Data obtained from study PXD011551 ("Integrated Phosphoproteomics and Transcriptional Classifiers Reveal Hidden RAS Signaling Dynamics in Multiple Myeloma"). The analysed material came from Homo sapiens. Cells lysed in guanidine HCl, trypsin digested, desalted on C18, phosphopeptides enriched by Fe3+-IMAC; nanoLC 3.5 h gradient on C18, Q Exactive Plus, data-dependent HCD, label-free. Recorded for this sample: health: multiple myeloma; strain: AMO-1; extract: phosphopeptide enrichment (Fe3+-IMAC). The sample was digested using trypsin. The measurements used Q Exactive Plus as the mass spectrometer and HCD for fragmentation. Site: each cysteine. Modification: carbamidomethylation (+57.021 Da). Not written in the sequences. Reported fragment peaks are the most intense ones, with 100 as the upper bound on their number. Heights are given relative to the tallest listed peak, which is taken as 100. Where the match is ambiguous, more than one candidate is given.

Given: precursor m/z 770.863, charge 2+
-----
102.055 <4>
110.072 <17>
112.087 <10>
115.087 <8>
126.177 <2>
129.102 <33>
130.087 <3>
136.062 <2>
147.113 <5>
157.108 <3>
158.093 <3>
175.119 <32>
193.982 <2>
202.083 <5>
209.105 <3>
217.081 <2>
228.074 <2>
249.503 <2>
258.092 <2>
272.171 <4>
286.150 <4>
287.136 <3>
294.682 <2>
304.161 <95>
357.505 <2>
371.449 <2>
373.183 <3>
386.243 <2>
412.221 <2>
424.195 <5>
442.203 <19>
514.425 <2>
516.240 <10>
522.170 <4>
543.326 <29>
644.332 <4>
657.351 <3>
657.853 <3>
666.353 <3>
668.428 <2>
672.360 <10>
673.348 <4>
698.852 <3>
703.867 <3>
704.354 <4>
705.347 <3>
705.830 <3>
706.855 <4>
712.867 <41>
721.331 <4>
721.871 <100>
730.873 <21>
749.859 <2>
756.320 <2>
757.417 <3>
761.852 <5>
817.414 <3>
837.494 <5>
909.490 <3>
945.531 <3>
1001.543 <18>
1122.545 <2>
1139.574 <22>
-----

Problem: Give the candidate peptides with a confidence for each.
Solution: ESRS[+79.9663]PFLKPDER, 0.99

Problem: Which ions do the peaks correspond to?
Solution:
mz,ion
102.055,a1
112.087,immonium R-NH3
157.108,y1-H2O
158.093,y1-NH3
175.119,y1
217.081,b2
286.150,y2-H2O
287.136,y2-NH3
304.161,y2
373.183,b3
442.203,b4-H3PO4
516.240,y4
522.170,b4-H2O
644.332,y5
657.351,y11-H3PO4(2+)
657.853,y11-H3PO4(2+)+i
721.871,precursor-H3PO4(2+)
757.417,y6
761.852,precursor-H2O(2+)
1001.543,y8
1122.545,b9
1139.574,b10-H3PO4

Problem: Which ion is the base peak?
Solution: The signal at m/z 721.871 corresponds to precursor-H3PO4(2+), namely the whole peptide after loss of phosphoric acid.

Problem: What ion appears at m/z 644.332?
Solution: The ion observed at m/z 644.332 is y5. It represents the last 5 residues (KPDER), charge 1+.